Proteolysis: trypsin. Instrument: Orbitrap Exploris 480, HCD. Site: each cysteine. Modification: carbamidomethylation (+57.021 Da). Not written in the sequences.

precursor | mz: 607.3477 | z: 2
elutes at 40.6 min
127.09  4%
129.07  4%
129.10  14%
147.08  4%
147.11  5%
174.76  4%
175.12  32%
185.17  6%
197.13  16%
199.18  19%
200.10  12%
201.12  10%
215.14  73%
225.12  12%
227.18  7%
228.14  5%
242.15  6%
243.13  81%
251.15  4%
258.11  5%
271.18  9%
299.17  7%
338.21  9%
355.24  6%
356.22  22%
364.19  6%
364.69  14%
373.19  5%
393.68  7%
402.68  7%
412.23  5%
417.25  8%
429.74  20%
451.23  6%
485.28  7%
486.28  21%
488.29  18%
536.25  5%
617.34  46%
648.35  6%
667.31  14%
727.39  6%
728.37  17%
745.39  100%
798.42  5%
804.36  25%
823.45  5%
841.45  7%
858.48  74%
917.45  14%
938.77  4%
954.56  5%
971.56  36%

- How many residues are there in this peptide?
  Peptide length = 10 residues.

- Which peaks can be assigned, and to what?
  y1 175.12, y3 417.25, y4 488.29, y5 617.34, y6 745.39, y7 858.48, y7++ 429.74, y8 971.56, y8++ 486.28, b2 243.13, b3 356.22, y6-NH3 728.37, y6-H2O++ 364.19, y6-NH3++ 364.69, y7-NH3 841.45, b2-H2O 225.12, b3-H2O 338.21, a2 215.14, LL-CO internal 199.18, LL internal 227.18, LQ internal 242.15, QE internal 258.11

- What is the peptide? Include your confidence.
  ELLLQEANKR [confident]